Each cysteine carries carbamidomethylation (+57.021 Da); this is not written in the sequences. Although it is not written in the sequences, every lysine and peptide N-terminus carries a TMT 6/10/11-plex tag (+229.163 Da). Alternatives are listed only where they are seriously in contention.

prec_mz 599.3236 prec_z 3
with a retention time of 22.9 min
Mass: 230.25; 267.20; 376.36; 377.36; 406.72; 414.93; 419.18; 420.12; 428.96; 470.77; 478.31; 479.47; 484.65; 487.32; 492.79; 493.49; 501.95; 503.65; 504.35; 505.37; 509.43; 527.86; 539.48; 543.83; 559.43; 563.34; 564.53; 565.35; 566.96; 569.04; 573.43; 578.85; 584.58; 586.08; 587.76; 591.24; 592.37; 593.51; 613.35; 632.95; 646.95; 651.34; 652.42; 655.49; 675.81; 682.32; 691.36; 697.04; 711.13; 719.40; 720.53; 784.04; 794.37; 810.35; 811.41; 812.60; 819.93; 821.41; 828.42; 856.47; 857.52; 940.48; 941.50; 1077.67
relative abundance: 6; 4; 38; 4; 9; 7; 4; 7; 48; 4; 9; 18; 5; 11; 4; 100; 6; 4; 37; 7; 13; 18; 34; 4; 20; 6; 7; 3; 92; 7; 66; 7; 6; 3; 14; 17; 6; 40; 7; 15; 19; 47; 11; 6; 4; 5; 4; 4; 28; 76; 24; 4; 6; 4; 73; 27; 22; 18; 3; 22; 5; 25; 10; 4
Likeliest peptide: TFIQHECFQK (very high, 99%)
PTMs: only the fixed ones
Precursor error: -0.2 ppm
Intensity explained: 69%
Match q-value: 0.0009
Organism: Homo sapiens
Precursor neutral mass: 1794.949 Da
Assigned peaks:
376.36	y1
377.36	y1+i
406.72	y4^2
428.96	b5^2
470.77	y5^2
478.31	b2
487.32	y2-17
493.49	b6^2
504.35	y2
505.37	y2+i
539.48	y6^2
563.34	a3
573.43	b7^2
591.24	b3
592.37	b3+i
593.51	precursor-18^3
646.95	b8^2
651.34	y3
652.42	y3+i
711.13	b9^2
719.40	b4
720.53	b4+i
794.37	y4-17
811.41	y4
812.60	y4+i
856.47	b5
857.52	b5+i
940.48	y5
941.50	y5+i

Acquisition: The sample derives from Homo sapiens. Sample details: material: cells (streptavidin-enriched proximity-labeled proteins); genotype: doxycycline-inducible AT1R-APEX overexpression; extract: biotin-streptavidin enrichment; method: TMT multiplexed labeling, Orbitrap. Enzyme used for proteolysis: trypsin. MS/MS fragmentation: CID. Fragment m/z values are accurate only to about 0.5.